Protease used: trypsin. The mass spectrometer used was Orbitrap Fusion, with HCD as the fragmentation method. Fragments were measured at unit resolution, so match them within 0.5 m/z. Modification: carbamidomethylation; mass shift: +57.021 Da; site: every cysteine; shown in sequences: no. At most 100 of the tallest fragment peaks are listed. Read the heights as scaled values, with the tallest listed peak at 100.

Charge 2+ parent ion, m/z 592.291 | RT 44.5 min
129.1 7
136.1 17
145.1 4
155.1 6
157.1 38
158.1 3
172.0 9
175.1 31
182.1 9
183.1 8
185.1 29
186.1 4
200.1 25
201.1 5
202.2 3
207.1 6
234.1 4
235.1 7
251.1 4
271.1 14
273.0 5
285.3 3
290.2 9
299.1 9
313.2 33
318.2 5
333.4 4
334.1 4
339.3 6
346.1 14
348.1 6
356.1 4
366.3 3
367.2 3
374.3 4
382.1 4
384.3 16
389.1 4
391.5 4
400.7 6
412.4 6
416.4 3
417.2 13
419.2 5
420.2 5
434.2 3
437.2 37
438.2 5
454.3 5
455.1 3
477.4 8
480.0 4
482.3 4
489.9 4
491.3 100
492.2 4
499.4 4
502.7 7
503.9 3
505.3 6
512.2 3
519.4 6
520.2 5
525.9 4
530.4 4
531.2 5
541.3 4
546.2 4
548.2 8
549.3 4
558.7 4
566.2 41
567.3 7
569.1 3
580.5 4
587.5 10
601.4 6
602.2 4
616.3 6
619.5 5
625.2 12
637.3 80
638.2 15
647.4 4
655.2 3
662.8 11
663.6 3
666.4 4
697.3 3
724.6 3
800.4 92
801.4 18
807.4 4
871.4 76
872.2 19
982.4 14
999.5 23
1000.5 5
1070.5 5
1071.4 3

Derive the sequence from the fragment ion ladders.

Given a precursor m/z of 592.291 and a charge of 2+, the neutral mass equals 1182.567 Da.

Series: y; read from: C-terminus; start: water plus a proton (19.018):
y1 175.1: +156.1 = R
y2 290.2: +115.1 = D
y3 437.2: +147.0 = F
y4 566.2: +129.0 = E
y5 637.3: +71.1 = A
y6 800.4: +163.1 = Y
y7 871.4: +71.0 = A
y8 999.5: +128.1 = K/Q
y9 1070.5: +71.0 = A
Subtract the last y ion from the whole peptide (MH+): 113.1 = L/I

b ladder, starting at 1.007 for a proton, read from the N-terminus:
b2 185.1: +184.1 = a gap that may be A + L/I, or P + S (this step gives no order)
b3 313.2: +128.1 = K/Q
b4 384.3: +71.1 = A

With a calculated mass of 1182.567 Da, LAQAYAEFDR is the matched peptide. The mass differences alone cannot distinguish L from I or K from Q.

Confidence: 0.99
Explained peaks: 136.1 imm(Y) | 157.1 a2 or y1-H2O | 175.1 y1 | 185.1 b2 | 290.2 y2 | 313.2 b3 | 356.1 a4 | 367.2 b4-NH3 | 384.3 b4 | 419.2 y3-H2O | 437.2 y3 | 438.2 y3 13C | 491.3 y8-H2O²⁺ | 548.2 y4-H2O | 566.2 y4 | 567.3 y4 13C | 637.3 y5 | 638.2 y5 13C | 800.4 y6 | 801.4 y6 13C | 871.4 y7 | 872.2 y7 13C | 982.4 y8-NH3 | 999.5 y8 | 1000.5 y8 13C | 1070.5 y9 | 1071.4 y9 13C